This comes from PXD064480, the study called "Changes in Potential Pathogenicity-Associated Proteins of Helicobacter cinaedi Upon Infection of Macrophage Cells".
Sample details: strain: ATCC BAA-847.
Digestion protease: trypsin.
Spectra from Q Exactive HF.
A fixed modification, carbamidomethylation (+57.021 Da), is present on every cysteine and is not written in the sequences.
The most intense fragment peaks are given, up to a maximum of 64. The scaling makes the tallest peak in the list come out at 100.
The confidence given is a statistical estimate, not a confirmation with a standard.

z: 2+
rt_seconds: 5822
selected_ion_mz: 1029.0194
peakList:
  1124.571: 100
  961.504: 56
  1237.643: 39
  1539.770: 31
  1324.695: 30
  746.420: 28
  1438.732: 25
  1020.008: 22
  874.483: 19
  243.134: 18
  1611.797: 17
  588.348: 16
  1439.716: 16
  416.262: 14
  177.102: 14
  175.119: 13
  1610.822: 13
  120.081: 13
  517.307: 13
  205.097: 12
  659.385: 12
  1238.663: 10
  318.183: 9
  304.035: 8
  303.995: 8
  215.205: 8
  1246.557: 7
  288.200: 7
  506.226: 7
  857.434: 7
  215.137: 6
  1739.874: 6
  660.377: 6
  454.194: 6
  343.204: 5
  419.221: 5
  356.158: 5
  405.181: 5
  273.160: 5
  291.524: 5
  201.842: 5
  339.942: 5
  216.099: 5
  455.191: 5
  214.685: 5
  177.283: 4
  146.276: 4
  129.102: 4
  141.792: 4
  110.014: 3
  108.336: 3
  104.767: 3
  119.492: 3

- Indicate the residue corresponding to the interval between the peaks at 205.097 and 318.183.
  A residue mass of 113.084, that of leucine or isoleucine (L/I), matches the observed gap of 113.086.

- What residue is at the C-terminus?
  The residue is arginine (R).

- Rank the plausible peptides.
  GFIEATNSIYSQSAATQIR - 99%

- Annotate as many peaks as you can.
  120.081 [immonium F], 175.119 [y_1], 177.102 [a_2], 205.097 [b_2], 215.137 [int(IE-CO)], 216.099 [int(TN)], 243.134 [int(IE)], 288.200 [y_2], 318.183 [b_3], 416.262 [y_3], 517.307 [y_4], 588.348 [y_5], 659.385 [y_6], 746.420 [y_7], 857.434 [y_8-NH3], 874.483 [y_8], 961.504 [y_9], 1020.008 [precursor-H2O 2+], 1124.571 [y_10], 1237.643 [y_11], 1324.695 [y_12], 1438.732 [y_13], 1539.770 [y_14], 1610.822 [y_15], 1739.874 [y_16]

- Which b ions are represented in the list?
  b2 and b3.